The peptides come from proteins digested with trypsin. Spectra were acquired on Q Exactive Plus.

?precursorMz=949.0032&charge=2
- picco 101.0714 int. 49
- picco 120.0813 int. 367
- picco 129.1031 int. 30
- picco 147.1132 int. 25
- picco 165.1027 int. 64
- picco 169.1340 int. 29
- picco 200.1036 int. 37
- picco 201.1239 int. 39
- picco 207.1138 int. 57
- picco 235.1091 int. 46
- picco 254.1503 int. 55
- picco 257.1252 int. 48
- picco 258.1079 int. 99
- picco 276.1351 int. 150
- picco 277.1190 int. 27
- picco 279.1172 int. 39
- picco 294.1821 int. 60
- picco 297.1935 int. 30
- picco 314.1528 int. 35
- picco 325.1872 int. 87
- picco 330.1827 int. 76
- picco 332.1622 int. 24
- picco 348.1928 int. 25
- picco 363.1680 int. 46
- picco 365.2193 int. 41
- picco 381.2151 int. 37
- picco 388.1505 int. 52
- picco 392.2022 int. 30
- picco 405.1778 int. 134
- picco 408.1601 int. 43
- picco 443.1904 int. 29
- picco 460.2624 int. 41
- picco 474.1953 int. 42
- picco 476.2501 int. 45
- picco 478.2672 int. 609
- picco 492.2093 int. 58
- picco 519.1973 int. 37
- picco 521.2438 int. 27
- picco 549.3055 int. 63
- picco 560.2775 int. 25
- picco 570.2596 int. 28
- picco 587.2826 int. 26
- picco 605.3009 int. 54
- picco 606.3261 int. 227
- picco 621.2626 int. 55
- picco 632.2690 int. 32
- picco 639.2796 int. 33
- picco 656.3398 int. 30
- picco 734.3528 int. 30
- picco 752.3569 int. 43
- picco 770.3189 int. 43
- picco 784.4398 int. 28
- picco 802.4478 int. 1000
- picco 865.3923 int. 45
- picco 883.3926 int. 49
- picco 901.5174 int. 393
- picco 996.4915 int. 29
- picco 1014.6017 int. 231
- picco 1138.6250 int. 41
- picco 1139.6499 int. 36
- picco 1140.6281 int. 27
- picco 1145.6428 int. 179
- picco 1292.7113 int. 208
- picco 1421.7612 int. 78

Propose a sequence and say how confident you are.
  LSFQEFMIVPVGAPSFK, 0.99

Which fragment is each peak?
mz,ion
147.1132,y1 +K
294.1821,y2 +F
381.2151,y3 +S
478.2672,y4 +P
549.3055,y5 +A
606.3261,y6 +G
802.4478,y8 +PV
901.5174,y9 +V
1014.6017,y10 +I
1145.6428,y11 +M
1292.7113,y12 +F
1421.7612,y13 +E
201.1239,b2 +LS
348.1928,b3 +F
476.2501,b4 +Q
605.3009,b5 +E
752.3569,b6 +F
996.4915,b8 +MI
129.1031,y1-H2O
784.4398,y8-H2O
330.1827,b3-H2O
587.2826,b5-H2O
734.3528,b6-H2O
865.3923,b7-H2O
207.1138,int. SF-CO
235.1091,int. SF
254.1503,int. PVG
258.1079,int. QE
276.1351,int. FQ
277.1190,int. EF
279.1172,int. FM
314.1528,int. PSF-H2O
325.1872,int. PVGA
332.1622,int. PSF
363.1680,int. SFQ
392.2022,int. FMI
405.1778,int. FQE
408.1601,int. EFM
492.2093,int. SFQE
521.2438,int. EFMI
101.0714,immonium Q
120.0813,immonium F

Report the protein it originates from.
Enolase (ENO, Q8IJN7), residues 171 to 187.

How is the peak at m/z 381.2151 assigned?
m/z 381.2151 is labelled y3, which refers to the last 3 residues (SFK), charge 1+.

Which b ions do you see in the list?
b2, b3, b4, b5, b6 and b8.